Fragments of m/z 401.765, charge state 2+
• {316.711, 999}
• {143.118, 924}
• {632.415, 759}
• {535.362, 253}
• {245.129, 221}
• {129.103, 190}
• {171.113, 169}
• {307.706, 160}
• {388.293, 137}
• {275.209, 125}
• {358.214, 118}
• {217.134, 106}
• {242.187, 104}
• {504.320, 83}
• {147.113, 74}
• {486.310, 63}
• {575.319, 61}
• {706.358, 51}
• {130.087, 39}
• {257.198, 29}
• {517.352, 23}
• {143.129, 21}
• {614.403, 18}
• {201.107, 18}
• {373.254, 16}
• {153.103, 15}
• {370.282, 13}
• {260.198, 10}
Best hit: GLPFIKK
Confidence: 0.99
Mods: none | Chemical formula: C40H67N9O8 | Neutral mass: 801.515 Da
Peak assignments:
129.10: y_1-H2O
130.09: y_1-NH3
143.12: a_2
147.11: y_1
153.10: b_2-H2O
171.11: b_2
217.13: internal PF-CO
242.19: internal IK
245.13: internal PF
257.20: y_2-H2O
275.21: y_2
316.71: y_5 2+
358.21: internal LPF
370.28: y_3-H2O
373.25: y_6 2+
388.29: y_3
486.31: internal PFIK
517.35: y_4-H2O
535.36: y_4
632.42: y_5

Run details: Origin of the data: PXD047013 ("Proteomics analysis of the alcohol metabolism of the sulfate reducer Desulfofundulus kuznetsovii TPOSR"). In terms of species, the sample is from Desulfofundulus sp. TPOSR. The sample: strain: TPOSR (DSM 110707); genome: GCF_011393055.1; material: cells; treatment: lactate (20 mM) as electron donor; time: mid-exponential phase. Protease used: trypsin. Recorded with HCD fragmentation (instrument: Orbitrap Exploris 480).